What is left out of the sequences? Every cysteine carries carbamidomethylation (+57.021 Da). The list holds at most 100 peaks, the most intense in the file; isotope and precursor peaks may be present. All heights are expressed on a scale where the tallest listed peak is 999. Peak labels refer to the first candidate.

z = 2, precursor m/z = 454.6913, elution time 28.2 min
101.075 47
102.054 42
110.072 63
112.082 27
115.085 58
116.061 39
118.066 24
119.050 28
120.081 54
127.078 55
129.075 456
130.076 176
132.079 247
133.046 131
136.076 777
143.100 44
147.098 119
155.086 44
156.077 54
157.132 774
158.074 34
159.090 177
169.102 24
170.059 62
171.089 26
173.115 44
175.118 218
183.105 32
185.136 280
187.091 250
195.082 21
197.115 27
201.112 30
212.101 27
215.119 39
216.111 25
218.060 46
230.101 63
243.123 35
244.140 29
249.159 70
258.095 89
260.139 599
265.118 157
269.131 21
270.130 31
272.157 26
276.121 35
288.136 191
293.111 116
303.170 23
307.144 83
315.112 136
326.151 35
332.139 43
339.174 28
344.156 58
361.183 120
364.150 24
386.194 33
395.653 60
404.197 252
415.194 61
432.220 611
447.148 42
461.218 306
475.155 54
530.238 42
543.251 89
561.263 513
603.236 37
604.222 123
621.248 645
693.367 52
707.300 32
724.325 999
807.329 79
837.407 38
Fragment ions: y2 +CK at 307.14, y3 +P at 404.20, y4 +G at 461.22, y5 +C at 621.25, y6 +W at 807.33, b2 +TW at 288.14, y5-NH3 at 604.22, y6-NH3++ at 395.65, a2 at 260.14, CGP internal at 315.11, W immonium at 159.09
Suggested sequence: TWCGPCK
Confidence: high
Precursor error: +0.0 ppm; Share of listed intensity explained: 25%; Backbone bonds with an ion: 5 of 6; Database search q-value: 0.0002; Precursor neutral mass: 907.368 Da; Termini: one end was not made by the enzyme; Residues the ladder does not order: C6-K7

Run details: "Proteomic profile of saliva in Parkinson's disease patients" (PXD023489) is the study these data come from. The sample was prepared from Homo sapiens. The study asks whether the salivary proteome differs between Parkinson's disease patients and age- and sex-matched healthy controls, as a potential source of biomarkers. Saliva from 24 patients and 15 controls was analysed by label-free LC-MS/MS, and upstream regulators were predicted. Experimental condition: material: saliva. Digestion protease: trypsin. Acquisition was done on Q Exactive.